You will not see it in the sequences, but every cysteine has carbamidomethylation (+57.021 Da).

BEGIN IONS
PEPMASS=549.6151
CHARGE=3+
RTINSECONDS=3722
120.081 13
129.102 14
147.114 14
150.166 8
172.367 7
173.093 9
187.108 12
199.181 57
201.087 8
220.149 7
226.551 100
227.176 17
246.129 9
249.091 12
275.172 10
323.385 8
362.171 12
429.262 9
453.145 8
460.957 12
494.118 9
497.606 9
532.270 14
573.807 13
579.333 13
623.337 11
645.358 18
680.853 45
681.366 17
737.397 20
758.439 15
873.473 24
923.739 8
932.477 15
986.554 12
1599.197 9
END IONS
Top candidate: M(ox)TLPETAELLEQQK
Confidence in the match: 99%
Mods: oxidation on M1; Formula: C70H119N17O26S; Calculated mass: 1645.8233 Da; Protein match: Beta-xylanase (FOMPIDRAFT_114031, S8EHI0); Position in protein: 256-269; Order not shown by the fragments: M1-T2, P4-E8, E11-Q12
Matched peaks:
y1-H2O 129.102
y1 147.114
b2 249.091
y2 275.172
b3 362.171
y4 532.270
y5 645.358
y6 758.439

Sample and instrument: The sample derives from Fomitopsis pinicola. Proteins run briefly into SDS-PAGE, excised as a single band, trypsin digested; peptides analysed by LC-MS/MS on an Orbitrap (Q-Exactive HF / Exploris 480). Digestion of the proteins employed trypsin. The instrument in this experiment was Orbitrap Exploris 480.